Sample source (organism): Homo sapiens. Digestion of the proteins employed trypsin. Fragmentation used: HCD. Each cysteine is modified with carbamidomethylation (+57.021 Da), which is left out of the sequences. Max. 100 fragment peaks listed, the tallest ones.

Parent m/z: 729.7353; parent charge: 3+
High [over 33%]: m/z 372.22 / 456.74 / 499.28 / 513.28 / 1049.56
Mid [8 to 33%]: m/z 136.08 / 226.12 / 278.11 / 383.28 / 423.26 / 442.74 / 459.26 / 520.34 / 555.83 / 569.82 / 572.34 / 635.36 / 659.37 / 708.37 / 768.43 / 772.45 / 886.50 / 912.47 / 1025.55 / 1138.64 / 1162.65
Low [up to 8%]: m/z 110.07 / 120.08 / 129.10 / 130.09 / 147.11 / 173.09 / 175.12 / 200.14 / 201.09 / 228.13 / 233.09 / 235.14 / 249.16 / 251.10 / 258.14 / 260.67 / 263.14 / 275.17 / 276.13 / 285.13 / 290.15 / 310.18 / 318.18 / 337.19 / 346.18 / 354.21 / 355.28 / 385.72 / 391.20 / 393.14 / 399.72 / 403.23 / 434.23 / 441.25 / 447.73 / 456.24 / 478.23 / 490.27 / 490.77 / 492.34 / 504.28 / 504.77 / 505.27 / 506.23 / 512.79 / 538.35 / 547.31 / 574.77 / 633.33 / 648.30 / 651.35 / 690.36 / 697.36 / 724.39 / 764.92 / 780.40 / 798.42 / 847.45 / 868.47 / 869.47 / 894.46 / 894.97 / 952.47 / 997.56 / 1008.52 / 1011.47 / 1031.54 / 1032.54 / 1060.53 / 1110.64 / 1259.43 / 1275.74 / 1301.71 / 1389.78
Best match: RLIHN(+0.98)YNLIYNLSLSPQK, confident
Mods: deamidation on N5; Calculated mass: 2186.1848 Da; Precursor error: -0.3 ppm; Explained intensity: 76%; Taxon: Homo sapiens; Observed mass: 2186.184 Da; Residues whose order the peaks leave open: R1-I3
Annotated peaks: 110.07 (immonium H); 129.10 (y1-H2O); 130.09 (y1-NH3); 136.08 (immonium Y); 147.11 (y1); 200.14 (internal NL-CO); 226.12 (internal PQ); 228.13 (internal NL); 258.14 (y2-NH3); 260.67 (b4++); 275.17 (y2); 278.11 (internal YN); 318.18 (b5++); 354.21 (y3-H2O); 355.28 (a3); 372.22 (y3); 383.28 (b3); 391.20 (internal YNL); 393.14 (internal N(+0.98)YN); 399.72 (b6++); 441.25 (y4-H2O); 447.73 (b7-H2O++); 456.74 (b7++); 459.26 (y4); 478.23 (internal YNLS); 492.34 (a4); 504.28 (b8-H2O++); 504.77 (b8-NH3++); 505.27 (b8-NH3++ isotope); 506.23 (internal N(+0.98)YNL); 513.28 (b8++); 520.34 (b4); 569.82 (b9++); 572.34 (y5); 635.36 (b5); 651.35 (b10++); 659.37 (y6); 708.37 (b11++); 764.92 (b12++); 772.45 (y7); 798.42 (b6); 869.47 (y8-NH3); 886.50 (y8); 894.46 (b7-H2O); 912.47 (b7); 997.56 (a8); 1008.52 (b8-NH3); 1025.55 (b8); 1032.54 (y9-NH3); 1049.56 (y9); 1110.64 (a9); 1138.64 (b9); 1162.65 (y10); 1275.74 (y11); 1301.71 (b10); 1389.78 (y12)